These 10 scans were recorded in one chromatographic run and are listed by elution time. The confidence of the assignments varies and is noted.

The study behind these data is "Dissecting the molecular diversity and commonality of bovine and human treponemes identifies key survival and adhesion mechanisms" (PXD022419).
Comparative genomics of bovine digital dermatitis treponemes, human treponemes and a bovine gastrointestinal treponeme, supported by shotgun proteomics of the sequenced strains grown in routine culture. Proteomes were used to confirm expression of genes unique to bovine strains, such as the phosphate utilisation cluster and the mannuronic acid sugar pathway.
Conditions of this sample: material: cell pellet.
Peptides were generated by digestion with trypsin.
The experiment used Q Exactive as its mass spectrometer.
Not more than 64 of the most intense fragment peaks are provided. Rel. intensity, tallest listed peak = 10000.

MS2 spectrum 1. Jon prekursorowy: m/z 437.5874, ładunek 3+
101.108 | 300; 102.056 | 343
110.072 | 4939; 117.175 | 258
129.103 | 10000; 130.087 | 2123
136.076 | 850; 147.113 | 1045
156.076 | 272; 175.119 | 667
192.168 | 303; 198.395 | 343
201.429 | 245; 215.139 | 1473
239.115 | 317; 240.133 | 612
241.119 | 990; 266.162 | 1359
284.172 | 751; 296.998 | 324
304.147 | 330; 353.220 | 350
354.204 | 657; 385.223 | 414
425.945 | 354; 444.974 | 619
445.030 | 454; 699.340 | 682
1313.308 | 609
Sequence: KEILKNEATHK
How sure: 0.90
Could also be: none
Ions assigned:
a1	101.108
imm E	102.056
imm H	110.072
y1-H2O	129.103
y1-NH3	130.087
y1	147.113
int TH	239.115
b2-H2O	240.133
b2-NH3	241.119
y2-H2O	266.162
y2	284.172
b3-H2O	353.220
b3-NH3	354.204
y3	385.223
y6	699.340

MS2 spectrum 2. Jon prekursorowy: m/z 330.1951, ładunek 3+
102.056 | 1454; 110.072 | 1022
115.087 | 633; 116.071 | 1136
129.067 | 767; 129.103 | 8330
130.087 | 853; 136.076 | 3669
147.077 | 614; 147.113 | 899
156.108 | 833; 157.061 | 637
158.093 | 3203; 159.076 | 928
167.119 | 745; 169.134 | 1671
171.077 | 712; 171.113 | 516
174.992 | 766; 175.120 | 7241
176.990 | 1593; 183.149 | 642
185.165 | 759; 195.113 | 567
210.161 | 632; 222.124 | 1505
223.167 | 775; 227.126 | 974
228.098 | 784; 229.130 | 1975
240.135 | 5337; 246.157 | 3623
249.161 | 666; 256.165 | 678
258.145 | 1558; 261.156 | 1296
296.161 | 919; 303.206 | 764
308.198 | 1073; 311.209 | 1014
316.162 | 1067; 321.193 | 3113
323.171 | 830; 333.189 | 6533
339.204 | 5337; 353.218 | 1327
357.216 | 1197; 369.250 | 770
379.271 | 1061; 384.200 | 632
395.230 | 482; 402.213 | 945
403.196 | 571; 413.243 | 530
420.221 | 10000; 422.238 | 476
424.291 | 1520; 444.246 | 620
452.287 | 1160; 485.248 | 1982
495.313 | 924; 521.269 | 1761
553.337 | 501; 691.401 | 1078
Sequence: unknown

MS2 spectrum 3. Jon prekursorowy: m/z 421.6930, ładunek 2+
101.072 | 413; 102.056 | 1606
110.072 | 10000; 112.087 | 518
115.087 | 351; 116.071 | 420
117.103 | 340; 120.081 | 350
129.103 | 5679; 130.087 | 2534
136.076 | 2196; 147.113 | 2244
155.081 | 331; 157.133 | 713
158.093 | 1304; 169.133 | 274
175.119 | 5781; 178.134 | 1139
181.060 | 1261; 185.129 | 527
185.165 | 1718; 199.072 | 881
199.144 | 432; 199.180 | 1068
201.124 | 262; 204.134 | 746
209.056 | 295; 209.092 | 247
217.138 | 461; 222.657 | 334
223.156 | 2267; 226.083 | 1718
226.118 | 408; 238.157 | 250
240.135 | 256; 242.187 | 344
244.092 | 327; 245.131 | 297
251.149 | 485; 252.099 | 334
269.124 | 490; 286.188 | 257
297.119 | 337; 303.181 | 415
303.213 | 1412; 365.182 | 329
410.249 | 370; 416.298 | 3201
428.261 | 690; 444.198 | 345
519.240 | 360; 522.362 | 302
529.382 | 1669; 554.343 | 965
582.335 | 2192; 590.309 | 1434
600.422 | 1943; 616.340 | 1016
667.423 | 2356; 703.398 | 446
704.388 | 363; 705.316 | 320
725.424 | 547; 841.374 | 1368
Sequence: not identified

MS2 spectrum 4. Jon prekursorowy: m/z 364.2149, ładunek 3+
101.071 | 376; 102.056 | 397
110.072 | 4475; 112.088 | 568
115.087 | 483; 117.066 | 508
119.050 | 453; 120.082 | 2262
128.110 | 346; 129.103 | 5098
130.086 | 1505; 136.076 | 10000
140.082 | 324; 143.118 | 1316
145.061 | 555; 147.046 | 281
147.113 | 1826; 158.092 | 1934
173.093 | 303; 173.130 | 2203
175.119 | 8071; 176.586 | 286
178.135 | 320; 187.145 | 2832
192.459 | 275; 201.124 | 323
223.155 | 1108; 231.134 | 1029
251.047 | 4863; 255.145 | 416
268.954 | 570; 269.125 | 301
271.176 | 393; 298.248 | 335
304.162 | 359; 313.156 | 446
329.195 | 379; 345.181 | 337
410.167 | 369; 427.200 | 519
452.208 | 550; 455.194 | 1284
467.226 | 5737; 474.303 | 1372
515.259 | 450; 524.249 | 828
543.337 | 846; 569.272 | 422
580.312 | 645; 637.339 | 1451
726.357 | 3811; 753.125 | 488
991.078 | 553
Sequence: not identified

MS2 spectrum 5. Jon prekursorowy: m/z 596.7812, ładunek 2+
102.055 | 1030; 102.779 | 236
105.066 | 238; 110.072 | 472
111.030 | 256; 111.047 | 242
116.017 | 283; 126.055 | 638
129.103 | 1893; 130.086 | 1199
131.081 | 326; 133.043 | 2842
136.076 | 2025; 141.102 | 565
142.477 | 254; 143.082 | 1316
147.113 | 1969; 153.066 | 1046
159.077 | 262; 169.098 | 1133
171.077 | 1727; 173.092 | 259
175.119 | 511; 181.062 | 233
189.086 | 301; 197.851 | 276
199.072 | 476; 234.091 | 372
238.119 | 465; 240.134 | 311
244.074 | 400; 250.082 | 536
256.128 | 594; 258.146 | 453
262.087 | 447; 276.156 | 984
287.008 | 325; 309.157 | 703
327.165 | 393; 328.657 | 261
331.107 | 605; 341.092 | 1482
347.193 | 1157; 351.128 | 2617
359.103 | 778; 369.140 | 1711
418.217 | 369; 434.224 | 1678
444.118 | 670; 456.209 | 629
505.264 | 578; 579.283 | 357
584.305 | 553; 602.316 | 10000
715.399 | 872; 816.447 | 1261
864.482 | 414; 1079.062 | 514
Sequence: not identified

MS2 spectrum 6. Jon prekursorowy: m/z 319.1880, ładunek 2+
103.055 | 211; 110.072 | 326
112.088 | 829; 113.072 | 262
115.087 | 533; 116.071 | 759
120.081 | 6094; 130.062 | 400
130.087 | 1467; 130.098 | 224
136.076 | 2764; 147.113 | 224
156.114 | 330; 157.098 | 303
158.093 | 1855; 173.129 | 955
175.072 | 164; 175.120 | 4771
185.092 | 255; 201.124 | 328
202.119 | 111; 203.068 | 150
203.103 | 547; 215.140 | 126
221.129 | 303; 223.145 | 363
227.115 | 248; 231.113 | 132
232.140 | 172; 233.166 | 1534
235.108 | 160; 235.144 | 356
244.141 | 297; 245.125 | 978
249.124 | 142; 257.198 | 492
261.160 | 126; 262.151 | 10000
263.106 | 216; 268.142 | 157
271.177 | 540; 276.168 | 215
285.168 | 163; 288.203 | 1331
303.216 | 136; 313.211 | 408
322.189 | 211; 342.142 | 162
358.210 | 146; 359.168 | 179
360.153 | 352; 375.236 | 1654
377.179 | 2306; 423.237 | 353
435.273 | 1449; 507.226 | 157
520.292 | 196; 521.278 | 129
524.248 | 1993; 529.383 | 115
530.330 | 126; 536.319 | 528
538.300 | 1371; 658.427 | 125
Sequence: no confident match

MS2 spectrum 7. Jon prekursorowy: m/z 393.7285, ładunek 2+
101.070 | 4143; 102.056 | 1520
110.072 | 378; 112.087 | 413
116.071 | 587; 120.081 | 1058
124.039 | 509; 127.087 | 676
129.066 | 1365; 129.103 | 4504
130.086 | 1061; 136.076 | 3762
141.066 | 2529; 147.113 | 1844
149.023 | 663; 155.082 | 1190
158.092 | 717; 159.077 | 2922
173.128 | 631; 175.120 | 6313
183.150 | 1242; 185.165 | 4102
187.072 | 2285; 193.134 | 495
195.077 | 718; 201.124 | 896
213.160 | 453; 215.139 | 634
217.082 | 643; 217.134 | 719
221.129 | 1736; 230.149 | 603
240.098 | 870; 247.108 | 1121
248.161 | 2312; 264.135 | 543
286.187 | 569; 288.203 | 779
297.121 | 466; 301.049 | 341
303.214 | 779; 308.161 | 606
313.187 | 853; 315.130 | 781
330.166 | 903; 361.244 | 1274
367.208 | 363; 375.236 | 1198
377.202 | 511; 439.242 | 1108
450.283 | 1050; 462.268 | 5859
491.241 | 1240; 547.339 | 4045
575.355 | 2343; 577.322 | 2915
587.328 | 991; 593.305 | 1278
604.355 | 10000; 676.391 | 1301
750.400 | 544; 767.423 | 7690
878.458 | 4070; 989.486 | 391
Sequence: NPLSSIR
How sure: 0.90
Could also be: none
Ions assigned:
imm R-NH3	112.087
y1-NH3	158.092
y1	175.120
b2-NH3	195.077
y2	288.203
b3-NH3	308.161
y3	375.236
y4	462.268
y5	575.355

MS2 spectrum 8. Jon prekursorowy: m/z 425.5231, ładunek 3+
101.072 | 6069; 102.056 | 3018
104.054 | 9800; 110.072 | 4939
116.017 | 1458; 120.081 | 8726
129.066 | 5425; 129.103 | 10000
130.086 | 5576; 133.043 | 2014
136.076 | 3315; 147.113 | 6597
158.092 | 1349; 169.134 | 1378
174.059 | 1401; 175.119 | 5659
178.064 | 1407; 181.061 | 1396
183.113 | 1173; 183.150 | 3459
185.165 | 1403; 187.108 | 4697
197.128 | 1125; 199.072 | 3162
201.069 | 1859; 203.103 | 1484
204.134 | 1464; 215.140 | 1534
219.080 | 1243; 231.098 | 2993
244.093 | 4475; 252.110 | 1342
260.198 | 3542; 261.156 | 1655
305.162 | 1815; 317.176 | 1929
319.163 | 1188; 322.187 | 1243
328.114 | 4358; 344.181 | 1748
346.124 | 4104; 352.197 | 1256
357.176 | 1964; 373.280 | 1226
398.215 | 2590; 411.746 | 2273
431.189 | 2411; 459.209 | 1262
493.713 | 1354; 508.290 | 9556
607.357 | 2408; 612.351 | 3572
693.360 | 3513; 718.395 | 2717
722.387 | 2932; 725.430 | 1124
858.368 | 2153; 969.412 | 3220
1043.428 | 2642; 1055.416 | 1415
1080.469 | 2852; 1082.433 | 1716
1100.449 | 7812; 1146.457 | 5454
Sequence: none found

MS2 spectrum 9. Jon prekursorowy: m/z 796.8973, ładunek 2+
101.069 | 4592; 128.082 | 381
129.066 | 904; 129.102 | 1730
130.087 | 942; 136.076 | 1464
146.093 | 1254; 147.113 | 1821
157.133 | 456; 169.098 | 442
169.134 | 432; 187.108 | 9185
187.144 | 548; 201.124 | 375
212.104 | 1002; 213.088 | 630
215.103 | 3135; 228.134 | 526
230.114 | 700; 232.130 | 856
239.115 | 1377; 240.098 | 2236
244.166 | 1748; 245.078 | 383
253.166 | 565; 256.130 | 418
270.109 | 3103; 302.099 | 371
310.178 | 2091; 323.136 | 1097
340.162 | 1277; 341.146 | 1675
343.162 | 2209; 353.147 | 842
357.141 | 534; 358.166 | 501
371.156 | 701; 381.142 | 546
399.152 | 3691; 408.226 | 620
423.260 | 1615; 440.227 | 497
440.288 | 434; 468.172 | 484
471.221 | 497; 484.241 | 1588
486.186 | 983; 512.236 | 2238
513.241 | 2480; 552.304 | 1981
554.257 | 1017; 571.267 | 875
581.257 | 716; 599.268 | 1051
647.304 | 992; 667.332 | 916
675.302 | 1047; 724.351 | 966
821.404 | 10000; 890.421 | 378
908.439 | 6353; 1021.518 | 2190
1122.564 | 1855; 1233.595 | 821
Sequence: not identified

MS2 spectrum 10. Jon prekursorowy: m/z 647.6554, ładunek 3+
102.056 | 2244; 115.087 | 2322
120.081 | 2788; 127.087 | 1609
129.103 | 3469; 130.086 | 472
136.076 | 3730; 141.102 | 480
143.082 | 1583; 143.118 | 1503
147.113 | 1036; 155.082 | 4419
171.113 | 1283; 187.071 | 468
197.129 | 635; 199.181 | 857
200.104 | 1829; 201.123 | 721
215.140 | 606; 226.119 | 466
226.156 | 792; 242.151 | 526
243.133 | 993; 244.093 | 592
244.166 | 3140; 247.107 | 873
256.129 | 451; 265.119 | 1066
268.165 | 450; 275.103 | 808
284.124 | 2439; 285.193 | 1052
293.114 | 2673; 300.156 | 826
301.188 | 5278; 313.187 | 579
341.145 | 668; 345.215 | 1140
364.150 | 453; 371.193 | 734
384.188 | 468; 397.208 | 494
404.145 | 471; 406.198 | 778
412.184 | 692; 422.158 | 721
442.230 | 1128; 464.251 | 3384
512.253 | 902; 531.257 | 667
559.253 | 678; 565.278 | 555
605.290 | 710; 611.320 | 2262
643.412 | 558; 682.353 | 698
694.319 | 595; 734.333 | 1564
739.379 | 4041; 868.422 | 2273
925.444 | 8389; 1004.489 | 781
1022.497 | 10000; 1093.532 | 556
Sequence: unknown
Seems to contain ions of: AAGLEYEIAPGEGAFYGPK, 3+, precursor 647.32. Ions: b2 143.082, y1 147.113, b3 200.104, y2 244.166, y3 301.188, b4 313.187, b5 442.230, y4 464.251, b6 605.290, y5 611.320, y6 682.353, b7 734.333, y7 739.379, y8 868.422, y9 925.444, y10 1022.497, y11 1093.532